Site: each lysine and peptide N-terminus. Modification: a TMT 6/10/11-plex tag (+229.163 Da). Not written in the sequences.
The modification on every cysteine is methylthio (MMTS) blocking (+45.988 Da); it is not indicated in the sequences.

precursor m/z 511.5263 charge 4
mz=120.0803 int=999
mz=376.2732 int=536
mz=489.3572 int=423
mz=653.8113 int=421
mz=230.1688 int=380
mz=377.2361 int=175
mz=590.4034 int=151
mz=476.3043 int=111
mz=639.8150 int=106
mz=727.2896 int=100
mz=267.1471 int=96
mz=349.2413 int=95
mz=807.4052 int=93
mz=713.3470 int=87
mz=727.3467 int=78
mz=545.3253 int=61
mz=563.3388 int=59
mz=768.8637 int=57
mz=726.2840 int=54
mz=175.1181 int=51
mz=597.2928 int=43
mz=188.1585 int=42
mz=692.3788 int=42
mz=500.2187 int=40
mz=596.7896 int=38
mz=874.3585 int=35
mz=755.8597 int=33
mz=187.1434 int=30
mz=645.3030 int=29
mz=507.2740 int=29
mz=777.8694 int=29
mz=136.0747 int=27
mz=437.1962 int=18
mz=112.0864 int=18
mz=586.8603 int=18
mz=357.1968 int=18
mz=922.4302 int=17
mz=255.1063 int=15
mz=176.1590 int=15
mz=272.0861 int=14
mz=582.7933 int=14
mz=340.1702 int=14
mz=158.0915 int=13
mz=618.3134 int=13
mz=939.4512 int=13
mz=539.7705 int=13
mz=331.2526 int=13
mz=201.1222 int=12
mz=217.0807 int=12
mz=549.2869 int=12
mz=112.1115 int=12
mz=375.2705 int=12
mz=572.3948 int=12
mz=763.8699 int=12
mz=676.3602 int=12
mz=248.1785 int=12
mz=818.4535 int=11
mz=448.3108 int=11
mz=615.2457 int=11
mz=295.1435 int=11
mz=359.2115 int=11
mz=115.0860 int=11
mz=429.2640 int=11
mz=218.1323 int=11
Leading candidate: FVSEDDRNNFTLK
Chance of being right: 0.99
Could also be: nothing close
Mods: only the fixed ones
Precursor error: -3.8 ppm
Share of listed intensity explained: 80%
Bonds covered: 12 of 12
Species: Rattus norvegicus
Marked peaks:
- 112.0864: R-NH3 immonium
- 120.0803: F immonium
- 217.0807: SE internal
- 230.1688: cleaved tag
- 349.2413: a(1)
- 376.2732: y(1)
- 377.2361: b(1)
- 448.3108: a(2)
- 476.3043: b(2)
- 489.3572: y(2)
- 500.2187: DRNN internal
- 507.2740: parent-NH3(4+)
- 539.7705: b(7)(2+)
- 545.3253: b(3)-H2O
- 563.3388: b(3)
- 572.3948: y(3)-H2O
- 590.4034: y(3)
- 596.7896: b(8)(2+)
- 597.2928: b(8)(2+)+i
- 645.3030: b(9)-NH3(2+)
- 653.8113: b(9)(2+)
- 676.3602: y(9)(2+)
- 692.3788: b(4)
- 727.3467: b(10)(2+)
- 768.8637: b(11)-H2O(2+)
- 777.8694: b(11)(2+)
- 807.4052: b(5)
- 922.4302: b(6)

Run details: The study's record names Mus musculus and Rattus norvegicus. Proteins digested with trypsin, TMT 10-plex labelled, pooled, high-pH RP fractionated; biotinylated (formerly S-nitrosated) peptides enriched by avidin affinity; nano-LC C18 on Orbitrap, data-dependent CID MS/MS. Digestion enzyme: trypsin. Tandem mass spectra were obtained on Q Exactive HF.